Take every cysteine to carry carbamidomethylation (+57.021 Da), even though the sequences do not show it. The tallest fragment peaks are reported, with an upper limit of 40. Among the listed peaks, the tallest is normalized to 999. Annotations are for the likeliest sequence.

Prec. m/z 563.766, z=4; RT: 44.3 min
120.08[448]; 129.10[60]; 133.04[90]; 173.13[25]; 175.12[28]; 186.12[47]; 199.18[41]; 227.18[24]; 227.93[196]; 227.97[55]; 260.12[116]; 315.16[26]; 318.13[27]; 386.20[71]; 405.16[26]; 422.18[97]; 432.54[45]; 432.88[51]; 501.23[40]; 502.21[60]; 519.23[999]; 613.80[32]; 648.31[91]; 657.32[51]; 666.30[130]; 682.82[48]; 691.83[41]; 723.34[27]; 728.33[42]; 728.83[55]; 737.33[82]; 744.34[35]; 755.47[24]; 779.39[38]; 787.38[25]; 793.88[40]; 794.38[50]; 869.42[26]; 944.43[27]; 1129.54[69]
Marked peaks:
- 175.12: y1
- 422.18: y3
- 519.23: y4
- 260.12: y4++
- 666.30: y5
- 779.39: y6
- 186.12: b2
- 315.16: b3
- 386.20: b4
- 1129.54: b10
- 613.80: b11++
- 657.32: b12++
- 737.33: b13++
- 793.88: b14++
- 318.13: y2-NH3
- 405.16: y3-NH3
- 501.23: y4-H2O
- 502.21: y4-NH3
- 648.31: b12-H2O++
- 728.33: b13-H2O++
- 728.83: b13-NH3++
- 744.34: int PFTHFN
- 120.08: Imm-F
- 133.04: Imm-C(cam)
- 794.38: b14++ M+1
ID: GKEAPFTHFNPSCLFPSCR, probability 99%
PTMs: only the fixed ones
Elemental formula: C100H146N28O28S2
Calculated monoisotopic mass: 2251.0303 Da
Share of listed intensity explained: 80%
Cleavages seen: 11 of 18
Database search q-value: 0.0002
Measured neutral mass: 2251.035 Da

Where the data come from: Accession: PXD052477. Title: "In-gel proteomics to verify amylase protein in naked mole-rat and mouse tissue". The study covers Mus musculus and Heterocephalus glaber. Experimental condition: extract: in-gel tryptic digest. Enzyme: trypsin. Fragmentation by HCD; spectra measured on Orbitrap Exploris 480.